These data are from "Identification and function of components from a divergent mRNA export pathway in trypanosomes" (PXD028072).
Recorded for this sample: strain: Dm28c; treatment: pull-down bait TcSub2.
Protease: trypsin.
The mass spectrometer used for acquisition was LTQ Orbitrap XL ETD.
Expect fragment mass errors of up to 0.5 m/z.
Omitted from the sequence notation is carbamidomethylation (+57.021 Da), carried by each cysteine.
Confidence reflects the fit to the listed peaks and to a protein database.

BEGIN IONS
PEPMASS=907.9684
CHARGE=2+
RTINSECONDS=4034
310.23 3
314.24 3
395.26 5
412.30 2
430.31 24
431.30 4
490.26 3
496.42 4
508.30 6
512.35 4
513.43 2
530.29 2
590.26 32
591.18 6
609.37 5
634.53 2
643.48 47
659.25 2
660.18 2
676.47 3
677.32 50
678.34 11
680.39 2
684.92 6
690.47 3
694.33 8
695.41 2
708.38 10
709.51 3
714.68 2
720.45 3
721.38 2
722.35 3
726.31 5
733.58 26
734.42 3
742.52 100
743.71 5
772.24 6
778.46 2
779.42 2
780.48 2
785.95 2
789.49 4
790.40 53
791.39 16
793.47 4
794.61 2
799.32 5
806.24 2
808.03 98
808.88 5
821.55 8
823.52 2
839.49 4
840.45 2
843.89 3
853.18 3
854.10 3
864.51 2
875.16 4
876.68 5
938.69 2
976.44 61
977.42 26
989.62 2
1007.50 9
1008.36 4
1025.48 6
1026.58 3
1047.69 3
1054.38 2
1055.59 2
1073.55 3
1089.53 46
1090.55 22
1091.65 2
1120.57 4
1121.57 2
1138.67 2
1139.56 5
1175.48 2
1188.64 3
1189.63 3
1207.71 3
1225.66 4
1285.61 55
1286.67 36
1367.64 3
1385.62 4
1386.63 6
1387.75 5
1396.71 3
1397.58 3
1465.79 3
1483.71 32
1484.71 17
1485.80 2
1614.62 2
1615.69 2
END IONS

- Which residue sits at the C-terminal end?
  Arginine [R].

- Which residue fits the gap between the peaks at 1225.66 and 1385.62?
  That is a gap of 159.96, so it matches cysteine (C) with carbamidomethylation (residue mass 160.03).

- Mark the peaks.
  430.31 is y4, 590.26 is y5, 677.32 is y6, 790.40 is y7, 976.44 is y8, 1089.53 is y9, 1188.64 is y10, 1285.61 is y11, 643.48 is y11++, 1386.63 is y12, 694.33 is y12++, 1483.71 is y13, 742.52 is y13++, 808.03 is y14++, 530.29 is b5, 726.31 is b7, 839.49 is b8, 1025.48 is b9, 1138.67 is b10, 1225.66 is b11, 1385.62 is b12, 659.25 is y6-H2O, 1465.79 is y13-H2O, 733.58 is y13-H2O++, 512.35 is b5-H2O, 609.37 is b6-H2O, 708.38 is b7-H2O, 1007.50 is b9-H2O, 1120.57 is b10-H2O, 1207.71 is b11-H2O, 1367.64 is b12-H2O, 431.30 is y4 iso1, 591.18 is y5 iso1, 678.34 is y6 iso1, 709.51 is b7-H2O iso1, 791.39 is y7 iso1, 840.45 is b8 iso1, 977.42 is y8 iso1, 1008.36 is b9-H2O iso1, 1026.58 is b9 iso1, 1090.55 is y9 iso1, 1121.57 is b10-H2O iso1, 1189.63 is y10 iso1, 1286.67 is y11 iso1, 1387.75 is y12 iso1, 1484.71 is y13 iso1

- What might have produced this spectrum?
  VTMPTPVLWLSCPTGR
Confidence in the match: secure
Could also be: -

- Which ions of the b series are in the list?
  b5, b7, b8, b9, b10, b11 and b12.

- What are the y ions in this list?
  y4, y5, y6, y7, y8, y9, y10, y11, y12, y13 and y14.

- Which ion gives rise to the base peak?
  The identity of the m/z 742.52 peak is y13++: the last 13 residues (PTPVLWLSCPTGR), charge 2+.

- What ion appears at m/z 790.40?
  At m/z 790.40 the ion is y7, which denotes the last 7 residues (LSCPTGR), charge 1+.